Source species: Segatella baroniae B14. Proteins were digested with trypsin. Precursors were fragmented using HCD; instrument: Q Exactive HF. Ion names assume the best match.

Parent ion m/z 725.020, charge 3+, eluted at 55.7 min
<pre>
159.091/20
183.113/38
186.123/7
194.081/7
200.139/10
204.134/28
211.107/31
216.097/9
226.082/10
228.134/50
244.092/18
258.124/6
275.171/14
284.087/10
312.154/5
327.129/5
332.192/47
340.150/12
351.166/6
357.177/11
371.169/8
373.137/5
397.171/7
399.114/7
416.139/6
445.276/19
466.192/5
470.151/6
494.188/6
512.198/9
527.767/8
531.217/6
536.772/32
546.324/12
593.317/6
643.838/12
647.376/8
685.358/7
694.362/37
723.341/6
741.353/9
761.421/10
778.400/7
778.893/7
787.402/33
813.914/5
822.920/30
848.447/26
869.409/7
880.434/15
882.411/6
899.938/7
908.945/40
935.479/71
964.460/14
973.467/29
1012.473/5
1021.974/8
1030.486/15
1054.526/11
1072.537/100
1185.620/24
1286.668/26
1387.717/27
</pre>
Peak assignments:
204.13 y2
275.17 y3
332.19 y4
445.28 y5
546.32 y6
647.38 y7
761.42 y8
848.45 y9
935.48 y10
1072.54 y11
536.77 y11++
1185.62 y12
593.32 y12++
1286.67 y13
643.84 y13++
1387.72 y14
694.36 y14++
787.40 y15++
822.92 y16++
880.43 y17++
908.95 y18++
973.47 y19++
1030.49 y20++
228.13 b2
357.18 b3
186.12 y2-H2O
1054.53 y11-H2O
527.77 y11-H2O++
685.36 y14-H2O++
778.40 y15-H2O++
778.89 y15-NH3++
813.91 y16-H2O++
899.94 y18-H2O++
964.46 y19-H2O++
1021.97 y20-NH3++
211.11 b2-NH3
340.15 b3-NH3
397.17 b4-NH3
512.20 b5-NH3
200.14 a2
216.10 internal NT
226.08 internal NE-H2O
244.09 internal NE
258.12 internal AW
373.14 internal EGDA
416.14 internal NEGD
159.09 Imm-W
Matches:
#1 LNEGDAWTTIHSSNTTLGAGK | confident
Mods: none | Elemental formula: C92H145N27O34 | Cleavages seen: 19 of 20 | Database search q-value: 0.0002 | Protein's organism: Segatella baroniae | Precursor neutral mass: 2172.038 Da | Order taken from the database: G20-K21